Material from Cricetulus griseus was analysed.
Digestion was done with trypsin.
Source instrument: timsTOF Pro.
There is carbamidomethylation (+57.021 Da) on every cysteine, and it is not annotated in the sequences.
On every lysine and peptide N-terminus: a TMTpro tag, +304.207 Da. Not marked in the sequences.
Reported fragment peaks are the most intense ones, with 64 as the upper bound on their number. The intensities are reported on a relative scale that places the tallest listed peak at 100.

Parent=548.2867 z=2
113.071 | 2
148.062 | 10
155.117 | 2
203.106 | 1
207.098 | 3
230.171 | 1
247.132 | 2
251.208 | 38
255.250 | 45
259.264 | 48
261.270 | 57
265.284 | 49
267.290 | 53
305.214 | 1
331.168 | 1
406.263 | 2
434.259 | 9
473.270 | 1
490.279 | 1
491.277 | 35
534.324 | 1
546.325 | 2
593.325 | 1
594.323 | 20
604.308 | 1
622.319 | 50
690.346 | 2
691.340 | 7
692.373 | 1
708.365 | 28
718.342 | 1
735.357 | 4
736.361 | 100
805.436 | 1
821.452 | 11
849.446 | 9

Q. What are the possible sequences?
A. {"EGMNIVE": "98%"}

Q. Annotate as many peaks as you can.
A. 148.062 -> y1; 247.132 -> y2; 434.259 -> b1; 491.277 -> b2; 622.319 -> b3; 736.361 -> b4; 849.446 -> b5; 473.270 -> b2-18; 604.308 -> b3-18; 718.342 -> b4-18; 406.263 -> a1; 594.323 -> a3; 708.365 -> a4; 821.452 -> a5; 305.214 -> whole tag

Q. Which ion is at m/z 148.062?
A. You are looking at y1 at m/z 148.062, which corresponds to the last residue (E), charge 1+.

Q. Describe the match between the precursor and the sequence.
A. Calc. m/z 548.2874, error -1.3 ppm.